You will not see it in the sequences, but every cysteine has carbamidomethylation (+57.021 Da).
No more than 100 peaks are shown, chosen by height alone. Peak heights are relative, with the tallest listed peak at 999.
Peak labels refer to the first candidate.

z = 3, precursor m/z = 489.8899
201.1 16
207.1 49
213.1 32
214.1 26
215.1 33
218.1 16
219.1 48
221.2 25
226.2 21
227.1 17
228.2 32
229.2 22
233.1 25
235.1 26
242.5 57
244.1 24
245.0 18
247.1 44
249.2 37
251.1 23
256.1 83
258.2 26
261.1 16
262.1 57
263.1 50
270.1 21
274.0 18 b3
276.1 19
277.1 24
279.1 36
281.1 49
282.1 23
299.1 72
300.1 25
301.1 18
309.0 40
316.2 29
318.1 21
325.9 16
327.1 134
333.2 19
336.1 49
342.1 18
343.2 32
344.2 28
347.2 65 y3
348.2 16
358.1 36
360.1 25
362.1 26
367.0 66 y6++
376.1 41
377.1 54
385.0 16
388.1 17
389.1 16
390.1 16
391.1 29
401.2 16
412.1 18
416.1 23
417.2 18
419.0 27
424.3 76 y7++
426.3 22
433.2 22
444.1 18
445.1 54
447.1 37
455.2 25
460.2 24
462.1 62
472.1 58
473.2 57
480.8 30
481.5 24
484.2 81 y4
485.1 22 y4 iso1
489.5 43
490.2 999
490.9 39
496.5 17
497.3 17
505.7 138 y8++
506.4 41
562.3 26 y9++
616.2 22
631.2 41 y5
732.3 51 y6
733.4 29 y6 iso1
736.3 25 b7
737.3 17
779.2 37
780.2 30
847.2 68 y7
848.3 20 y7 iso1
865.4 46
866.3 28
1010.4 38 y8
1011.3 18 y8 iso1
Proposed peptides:
* EGSAIYDTFHGDR (firm, 99%)
Theoretical neutral mass: 1466.6426 Da
Explained intensity: 18%
Backbone bonds with an ion: 8 of 12
Source protein: UDP-glucose 6-dehydrogenase YwqF (ywqF, P96718)
Measured neutral mass: 1466.648 Da
Residues whose order the peaks leave open: E1-S3, G11-R13

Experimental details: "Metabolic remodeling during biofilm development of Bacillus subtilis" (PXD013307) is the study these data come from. Organism: Bacillus subtilis subsp. subtilis NCIB 3610 = ATCC 6051 = DSM 10. Conditions of this sample: strain: NCIB 3610; material: pellicle biofilm cells; time: 28 h. The peptides result from digestion with trypsin. Fragmentation method: HCD. Fragment tolerance: 0.5 m/z.